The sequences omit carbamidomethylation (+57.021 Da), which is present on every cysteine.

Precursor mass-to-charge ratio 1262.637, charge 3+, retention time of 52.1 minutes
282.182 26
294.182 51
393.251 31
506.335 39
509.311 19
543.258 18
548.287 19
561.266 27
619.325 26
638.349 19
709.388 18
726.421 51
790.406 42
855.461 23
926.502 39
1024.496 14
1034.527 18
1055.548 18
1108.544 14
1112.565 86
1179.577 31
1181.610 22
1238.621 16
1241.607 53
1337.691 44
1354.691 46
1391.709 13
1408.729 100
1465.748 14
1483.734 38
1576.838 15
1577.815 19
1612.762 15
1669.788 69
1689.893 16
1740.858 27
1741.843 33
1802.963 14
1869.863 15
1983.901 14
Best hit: TKPGSATFPFFGVAPAILNEAGEELEGEAEGYLVFK
Estimated probability: 0.99
Modified residues: none | Chemical formula: C176H261N39O54 | Matched intensity: 88% | Bonds covered: 24 of 35 | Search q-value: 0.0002 | Order not shown by the fragments: T1-F8, P9-F10, P15-A16, G31-Y32, F35-K36
Explained peaks: PAI internal at 282.182, y2 at 294.182, y3 at 393.251, y4 at 506.335, PAILN internal at 509.311, PFFGV internal at 548.287, PGSATF internal at 561.266, PFFGVA internal at 619.325, PAILNE internal at 638.349, y6-NH3 at 709.388, y6 at 726.421, b8 at 790.406, y7 at 855.461, y8 at 926.502, b10 at 1034.527, y9 at 1055.548, y10 at 1112.565, b11 at 1181.610, b12 at 1238.621, y11 at 1241.607, b13 at 1337.691, y12 at 1354.691, b14-NH3 at 1391.709, b14 at 1408.729, y13 at 1483.734, b16 at 1576.838, y14 at 1612.762, y15 at 1669.788, b17 at 1689.893, y16 at 1740.858, b18 at 1802.963, y17 at 1869.863, y18 at 1983.901

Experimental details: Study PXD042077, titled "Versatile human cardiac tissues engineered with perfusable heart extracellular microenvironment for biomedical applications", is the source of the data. The biological material was derived from Sus scrofa domesticus. Sample details: material: decellularized heart extracellular matrix hydrogel. Peptides were produced with trypsin as the protease. The peptide ions were fragmented by HCD; the mass spectrometer was Q Exactive HF.